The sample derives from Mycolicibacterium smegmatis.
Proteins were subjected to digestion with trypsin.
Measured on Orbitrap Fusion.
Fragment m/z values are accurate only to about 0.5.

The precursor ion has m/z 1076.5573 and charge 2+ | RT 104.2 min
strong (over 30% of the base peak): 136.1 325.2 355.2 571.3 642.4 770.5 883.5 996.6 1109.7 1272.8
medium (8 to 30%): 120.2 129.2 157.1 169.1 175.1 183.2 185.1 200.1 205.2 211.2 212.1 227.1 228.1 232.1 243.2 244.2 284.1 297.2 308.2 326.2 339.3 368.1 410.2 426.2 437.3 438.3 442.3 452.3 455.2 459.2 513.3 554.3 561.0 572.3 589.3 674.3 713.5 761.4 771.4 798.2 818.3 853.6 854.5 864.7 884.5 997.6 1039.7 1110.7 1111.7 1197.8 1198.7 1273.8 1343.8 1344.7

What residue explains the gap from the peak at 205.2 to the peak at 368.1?
It works out to 162.9, which fits tyrosine (Y) (residue mass 163.1).

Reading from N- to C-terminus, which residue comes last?
Arginine, R.

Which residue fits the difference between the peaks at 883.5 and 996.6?
Taking the difference yields 113.1, in agreement with leucine or isoleucine (L/I), residue mass 113.1.

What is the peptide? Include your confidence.
FGYSPEQAYLLLGAAPIEGR
Probability: 0.99

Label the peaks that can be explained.
175.1 y(1) | 232.1 y(2) | 571.3 y(5) | 642.4 y(6) | 713.5 y(7) | 770.5 y(8) | 883.5 y(9) | 996.6 y(10) | 1109.7 y(11) | 1272.8 y(12) | 1343.8 y(13) | 205.2 b(2) | 368.1 b(3) | 455.2 b(4) | 157.1 y(1)-H2O | 554.3 y(5)-NH3 | 136.1 Imm-Y | 572.3 y(5) 13C | 771.4 y(8) 13C | 884.5 y(9) 13C | 997.6 y(10) 13C | 1110.7 y(11) 13C | 1273.8 y(12) 13C | 1344.7 y(13) 13C

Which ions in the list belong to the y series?
y1, y2, y5, y6, y7, y8, y9, y10, y11, y12 and y13.

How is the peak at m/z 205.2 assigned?
The ion b(2) accounts for m/z 205.2: the first 2 residues (FG), charge 1+.

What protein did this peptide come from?
Formamidase (MSMEI_4264, I7FH52), residues 352 to 371.